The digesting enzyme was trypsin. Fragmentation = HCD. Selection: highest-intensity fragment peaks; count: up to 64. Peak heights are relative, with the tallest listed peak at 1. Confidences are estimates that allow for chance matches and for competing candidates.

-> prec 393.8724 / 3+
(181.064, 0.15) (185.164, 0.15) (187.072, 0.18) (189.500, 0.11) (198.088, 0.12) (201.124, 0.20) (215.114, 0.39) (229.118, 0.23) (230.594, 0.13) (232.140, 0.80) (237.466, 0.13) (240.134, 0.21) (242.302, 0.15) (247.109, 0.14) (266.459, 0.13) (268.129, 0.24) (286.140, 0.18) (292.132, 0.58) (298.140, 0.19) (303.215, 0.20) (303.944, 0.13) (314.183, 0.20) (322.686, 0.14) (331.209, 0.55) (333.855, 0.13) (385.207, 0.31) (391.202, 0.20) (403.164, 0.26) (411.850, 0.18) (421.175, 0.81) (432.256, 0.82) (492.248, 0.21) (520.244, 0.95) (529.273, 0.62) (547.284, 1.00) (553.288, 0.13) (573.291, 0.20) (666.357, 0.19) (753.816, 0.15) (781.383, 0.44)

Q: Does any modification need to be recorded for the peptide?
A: No, there is none to report.

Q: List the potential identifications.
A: LDAVDAYEKR
Chance of being right: 98%

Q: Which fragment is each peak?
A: y2 (303.22); y3 (432.26); y5 (666.36); y6 (781.38); b2 (229.12); a2 (201.12)

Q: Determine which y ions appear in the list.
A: y2, y3, y5 and y6.

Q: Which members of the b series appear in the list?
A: b2.